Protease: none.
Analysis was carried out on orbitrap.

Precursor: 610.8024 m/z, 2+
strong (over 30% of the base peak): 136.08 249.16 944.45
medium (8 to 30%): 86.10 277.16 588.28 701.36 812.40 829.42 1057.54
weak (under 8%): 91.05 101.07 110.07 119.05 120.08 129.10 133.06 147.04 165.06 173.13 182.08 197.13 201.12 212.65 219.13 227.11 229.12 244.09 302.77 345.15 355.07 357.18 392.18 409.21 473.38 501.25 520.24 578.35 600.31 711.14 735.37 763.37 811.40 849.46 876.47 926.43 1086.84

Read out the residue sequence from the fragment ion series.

Neutral precursor mass: 1219.590 Da, from m/z 610.8024 at charge 2+.

y series read C-terminus first; origin at water plus a proton (19.018):
y1 182.08: +163.06 = Y
y2 345.15: +163.07 = Y
y3 501.25: +156.10 = R
y4 588.28: +87.03 = S
y5 701.36: +113.08 = L/I
y6 829.42: +128.06 = Q
y7 944.45: +115.03 = D
y8 1057.54: +113.09 = L/I
From: last y ion; to: whole peptide (MH+); difference: 163.06 = Y

b-ion ladder, read starting at the N-terminus, from a single proton (1.007):
b2 277.16: +276.15 = possibly L/I + Y (order not shown)
b3 392.18: +115.02 = D
b4 520.24: +128.06 = Q
b 876.47: +356.23 = a gap, left open
Mass difference, last b ion to MH+ minus H2O: 326.12 = possibly Y + Y

The peptide in the match is YLDQISRYY, at 1219.587 Da by calculation. The masses do not tell L from I, so that choice is not read from the ladders.

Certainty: 99%
Interpreted peaks:
136.08  imm(Y)
944.45  y7
249.16  a2
829.42  y6
588.28  y4
701.36  y5
86.10  imm(L/I)
812.40  y6-17
277.16  b2
1057.54  y8
244.09  internal DQ
357.18  internal LDQ
392.18  b3
182.08  y1
926.43  y7-18
876.47  b7
501.25  y3
101.07  imm(Q)
345.15  y2
201.12  internal IS
173.13  internal IS-28
811.40  y6-18
520.24  b4
229.12  internal LD